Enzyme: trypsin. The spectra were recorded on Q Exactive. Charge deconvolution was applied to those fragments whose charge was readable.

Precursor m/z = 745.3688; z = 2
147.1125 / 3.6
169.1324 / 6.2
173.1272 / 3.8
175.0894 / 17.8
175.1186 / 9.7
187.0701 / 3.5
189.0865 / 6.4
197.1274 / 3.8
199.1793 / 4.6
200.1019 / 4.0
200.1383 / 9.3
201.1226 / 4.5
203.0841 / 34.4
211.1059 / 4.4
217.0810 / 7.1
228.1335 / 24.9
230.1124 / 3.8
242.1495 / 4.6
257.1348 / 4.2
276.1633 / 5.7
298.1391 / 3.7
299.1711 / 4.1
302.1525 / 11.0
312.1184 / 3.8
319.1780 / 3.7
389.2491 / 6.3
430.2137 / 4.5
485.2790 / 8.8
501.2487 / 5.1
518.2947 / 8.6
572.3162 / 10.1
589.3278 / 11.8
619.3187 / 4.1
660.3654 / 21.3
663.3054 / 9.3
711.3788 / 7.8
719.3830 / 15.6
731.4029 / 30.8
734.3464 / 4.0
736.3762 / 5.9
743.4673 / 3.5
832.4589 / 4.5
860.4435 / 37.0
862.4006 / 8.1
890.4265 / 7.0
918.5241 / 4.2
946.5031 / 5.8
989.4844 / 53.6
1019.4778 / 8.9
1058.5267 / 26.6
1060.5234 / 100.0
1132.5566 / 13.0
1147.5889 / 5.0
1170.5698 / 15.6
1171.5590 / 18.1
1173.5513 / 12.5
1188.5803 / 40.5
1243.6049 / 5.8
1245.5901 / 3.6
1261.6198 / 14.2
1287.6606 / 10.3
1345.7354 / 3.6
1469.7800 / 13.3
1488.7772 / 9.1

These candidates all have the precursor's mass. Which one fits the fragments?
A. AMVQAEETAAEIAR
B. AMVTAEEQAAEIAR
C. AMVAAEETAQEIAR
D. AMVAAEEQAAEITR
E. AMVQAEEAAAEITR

Which one? E, AMVQAEEAAAEITR.

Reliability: confident
Annotated peaks: 175.0894 a2, 175.1186 y1, 200.1019 internal-QA, 200.1383 internal-VQ-CO, 203.0841 b2, 228.1335 internal-VQ, 276.1633 y2, 299.1711 internal-VQA, 302.1525 b3, 389.2491 y3, 430.2137 b4, 501.2487 b5, 518.2947 y4, 589.3278 y5, 660.3654 y6, 731.4029 y7, 860.4435 y8, 989.4844 y9, 1060.5234 y10, 1170.5698 y11-H2O, 1171.5590 y11-NH3, 1188.5803 y11, 1287.6606 y12